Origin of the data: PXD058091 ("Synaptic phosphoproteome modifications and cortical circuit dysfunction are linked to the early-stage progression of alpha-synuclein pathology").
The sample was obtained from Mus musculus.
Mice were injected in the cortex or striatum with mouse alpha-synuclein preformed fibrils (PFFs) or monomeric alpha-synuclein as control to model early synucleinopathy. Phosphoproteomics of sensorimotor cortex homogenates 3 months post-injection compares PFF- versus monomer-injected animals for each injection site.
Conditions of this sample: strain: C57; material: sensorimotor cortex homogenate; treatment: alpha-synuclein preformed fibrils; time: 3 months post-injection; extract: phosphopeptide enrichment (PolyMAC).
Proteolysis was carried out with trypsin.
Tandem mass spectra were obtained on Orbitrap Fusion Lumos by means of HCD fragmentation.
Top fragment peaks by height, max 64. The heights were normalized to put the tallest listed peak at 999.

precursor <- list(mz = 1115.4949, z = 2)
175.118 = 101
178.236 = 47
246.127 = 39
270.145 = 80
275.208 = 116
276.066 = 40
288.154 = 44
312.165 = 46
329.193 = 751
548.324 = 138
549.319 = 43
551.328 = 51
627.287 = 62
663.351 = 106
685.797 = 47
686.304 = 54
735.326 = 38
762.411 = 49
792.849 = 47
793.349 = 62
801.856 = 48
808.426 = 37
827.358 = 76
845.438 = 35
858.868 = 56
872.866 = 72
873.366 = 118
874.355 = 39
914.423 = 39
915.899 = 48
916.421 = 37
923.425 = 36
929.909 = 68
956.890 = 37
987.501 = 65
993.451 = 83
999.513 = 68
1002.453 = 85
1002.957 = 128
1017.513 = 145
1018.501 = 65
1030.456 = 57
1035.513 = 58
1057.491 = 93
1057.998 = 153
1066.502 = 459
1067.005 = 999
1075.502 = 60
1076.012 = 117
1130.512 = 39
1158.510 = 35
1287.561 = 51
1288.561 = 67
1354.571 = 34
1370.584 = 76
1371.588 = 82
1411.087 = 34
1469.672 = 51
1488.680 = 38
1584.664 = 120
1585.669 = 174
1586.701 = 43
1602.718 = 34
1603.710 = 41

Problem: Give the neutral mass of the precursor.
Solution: Neutral mass = 2 × (m/z − 1.00728) = 2228.975 Da.

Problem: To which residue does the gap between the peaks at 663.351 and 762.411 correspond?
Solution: Difference 99.060, in line with valine (V) (residue mass 99.068).

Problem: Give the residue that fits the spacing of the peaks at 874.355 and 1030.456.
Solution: The gap is 156.101, which matches arginine (R), residue mass 156.101.

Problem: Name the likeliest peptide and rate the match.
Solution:
#1 STVASC(+57.02)MHRQET(+79.97)VDC(+57.02)LKK [very strong, 99%]

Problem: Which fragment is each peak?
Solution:
270.145 → b3-18
275.208 → y2
288.154 → b3
548.324 → y4
663.351 → y5
685.797 → b12-98^2
686.304 → b12-98^2 isotope
735.326 → b13-98^2
762.411 → y6
792.849 → b14-98^2
793.349 → b14-98^2 isotope
872.866 → b15-98^2
873.366 → b15-98^2 isotope
874.355 → b8
993.451 → b17-98^2
1030.456 → b9
1066.502 → parent-98^2
1067.005 → parent-98^2 isotope
1130.512 → a10
1158.510 → b10
1287.561 → b11
1288.561 → b11 isotope
1370.584 → b12-98
1371.588 → b12-98 isotope
1469.672 → b13-98
1584.664 → b14-98
1585.669 → b14-98 isotope

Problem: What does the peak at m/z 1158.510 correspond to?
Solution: The signal at m/z 1158.510 corresponds to b10, namely the first 10 residues (STVASCMHRQ), charge 1+.

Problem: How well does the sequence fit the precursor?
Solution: Expected m/z 1115.4944; deviation +0.5 ppm.